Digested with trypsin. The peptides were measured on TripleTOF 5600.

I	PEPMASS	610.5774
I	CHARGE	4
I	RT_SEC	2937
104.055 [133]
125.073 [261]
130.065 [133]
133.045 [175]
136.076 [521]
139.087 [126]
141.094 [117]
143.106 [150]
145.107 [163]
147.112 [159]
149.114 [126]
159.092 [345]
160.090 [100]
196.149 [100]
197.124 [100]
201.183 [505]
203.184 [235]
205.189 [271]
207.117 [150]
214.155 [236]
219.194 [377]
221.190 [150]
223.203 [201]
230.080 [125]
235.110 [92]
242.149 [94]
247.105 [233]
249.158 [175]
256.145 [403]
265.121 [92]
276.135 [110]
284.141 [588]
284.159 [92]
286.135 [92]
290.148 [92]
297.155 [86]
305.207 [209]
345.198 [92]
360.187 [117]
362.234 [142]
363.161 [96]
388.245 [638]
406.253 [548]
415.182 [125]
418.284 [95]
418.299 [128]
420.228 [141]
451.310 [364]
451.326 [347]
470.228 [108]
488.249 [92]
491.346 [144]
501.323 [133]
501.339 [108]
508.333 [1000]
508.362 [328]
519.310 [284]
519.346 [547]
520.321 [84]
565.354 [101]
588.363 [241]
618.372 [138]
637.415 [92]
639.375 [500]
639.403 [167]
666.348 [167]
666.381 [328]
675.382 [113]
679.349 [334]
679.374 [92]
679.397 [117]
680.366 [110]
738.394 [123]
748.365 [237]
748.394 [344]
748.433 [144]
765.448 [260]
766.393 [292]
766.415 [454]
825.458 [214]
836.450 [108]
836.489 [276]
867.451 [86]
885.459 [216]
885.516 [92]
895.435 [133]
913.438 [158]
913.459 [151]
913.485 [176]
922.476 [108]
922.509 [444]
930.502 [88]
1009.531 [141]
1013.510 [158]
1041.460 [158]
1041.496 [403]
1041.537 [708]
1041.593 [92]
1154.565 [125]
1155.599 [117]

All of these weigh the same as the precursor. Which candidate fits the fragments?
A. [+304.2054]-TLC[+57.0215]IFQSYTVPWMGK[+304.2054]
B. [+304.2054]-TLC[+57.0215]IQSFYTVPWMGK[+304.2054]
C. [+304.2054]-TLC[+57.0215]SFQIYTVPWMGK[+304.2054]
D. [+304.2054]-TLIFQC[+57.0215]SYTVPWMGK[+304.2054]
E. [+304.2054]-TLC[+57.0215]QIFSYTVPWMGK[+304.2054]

C
Tally of matched b and y ions: 8 for A, 8 for B, 11 for C, 7 for D and 8 for E.

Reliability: 0.99
Fragment matches:
m/z 451.310: y1
m/z 508.333: y2
m/z 639.375: y3
m/z 825.458: y4
m/z 922.509: y5
m/z 406.253: b1
m/z 519.346: b2
m/z 679.374: b3
m/z 766.415: b4
m/z 913.485: b5
m/z 1041.537: b6
m/z 501.339: b2-H2O
m/z 748.394: b4-H2O
m/z 491.346: a2
m/z 415.182: PWM internal
m/z 104.055: imm(M)
m/z 136.076: imm(Y)
m/z 159.092: imm(W)